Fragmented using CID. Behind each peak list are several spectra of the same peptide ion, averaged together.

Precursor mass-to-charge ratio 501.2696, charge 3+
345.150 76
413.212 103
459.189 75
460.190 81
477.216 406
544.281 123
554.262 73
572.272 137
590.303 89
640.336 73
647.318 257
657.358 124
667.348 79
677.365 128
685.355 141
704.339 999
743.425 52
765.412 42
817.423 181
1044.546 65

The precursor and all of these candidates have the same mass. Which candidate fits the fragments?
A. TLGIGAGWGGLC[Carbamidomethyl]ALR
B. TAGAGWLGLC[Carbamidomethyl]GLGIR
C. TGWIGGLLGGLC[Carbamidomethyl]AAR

Option C. Ion matches (b and y): 0 for A, 1 for B and 9 for C.

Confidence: 99%
Peak labels: b3 = 345.150 | y4-NH3 = 460.190 | y4 = 477.216 | a6 = 544.281 | b6-H2O = 554.262 | b6 = 572.272 | y5 = 590.303 | y6 = 647.318 | a7 = 657.358 | b7-H2O = 667.348 | b7 = 685.355 | y7 = 704.339 | y8 = 817.423 | y11 = 1044.546